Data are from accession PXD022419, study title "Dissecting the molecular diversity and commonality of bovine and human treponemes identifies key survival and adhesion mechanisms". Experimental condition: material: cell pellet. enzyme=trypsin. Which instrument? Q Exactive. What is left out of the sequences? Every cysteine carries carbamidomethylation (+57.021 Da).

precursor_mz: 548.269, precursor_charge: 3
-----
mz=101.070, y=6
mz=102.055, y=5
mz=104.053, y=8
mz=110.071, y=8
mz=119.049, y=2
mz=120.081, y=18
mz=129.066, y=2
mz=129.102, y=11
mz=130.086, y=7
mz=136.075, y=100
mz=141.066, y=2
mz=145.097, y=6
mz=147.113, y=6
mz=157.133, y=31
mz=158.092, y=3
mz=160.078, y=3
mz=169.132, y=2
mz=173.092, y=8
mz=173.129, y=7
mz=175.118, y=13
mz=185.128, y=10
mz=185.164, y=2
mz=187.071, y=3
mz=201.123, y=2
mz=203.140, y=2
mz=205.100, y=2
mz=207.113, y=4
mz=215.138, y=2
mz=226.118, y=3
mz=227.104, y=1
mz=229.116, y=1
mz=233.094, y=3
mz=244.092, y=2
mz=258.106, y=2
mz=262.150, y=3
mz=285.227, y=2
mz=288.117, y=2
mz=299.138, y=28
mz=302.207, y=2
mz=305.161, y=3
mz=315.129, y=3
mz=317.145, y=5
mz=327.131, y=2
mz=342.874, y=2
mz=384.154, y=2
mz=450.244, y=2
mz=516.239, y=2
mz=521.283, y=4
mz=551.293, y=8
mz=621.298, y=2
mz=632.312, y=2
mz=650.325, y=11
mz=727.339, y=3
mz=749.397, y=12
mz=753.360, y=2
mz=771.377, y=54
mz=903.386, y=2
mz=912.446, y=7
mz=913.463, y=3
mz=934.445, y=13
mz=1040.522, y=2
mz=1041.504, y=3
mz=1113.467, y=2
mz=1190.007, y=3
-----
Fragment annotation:
y1 +K 147.113
y4 +SMR 521.283
y5 +E 650.325
y6 +V 749.397
y7 +Y 912.446
y8 +Q 1040.522
b2 +AL 185.128
y1-H2O 129.102
y1-NH3 130.086
y5-H2O 632.312
a2 157.133
int GE 187.071
int VE-CO 201.123
int MT-CO 205.100
int VE 229.116
int MT 233.094
int EQ 258.106
int TGE 288.117
int GEQ 315.129
imm. Q 101.070
imm. E 102.055
imm. M 104.053
imm. Y 136.075
Sequences that fit:
1. ALMTGEQYVESMRK 0.99
Share of listed intensity explained: 51%; Bonds covered: 7 of 13; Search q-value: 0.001; Stretches of unproven order: A1-L2, M3-E6, S11-R13
Further peaks fit a co-eluting peptide: YYGYTGAFR, 2+, precursor 549.25. Ions: y1 175.118, b2 327.131, b3 384.154, y4 450.244, y5 551.293, y7 771.377, y8 934.445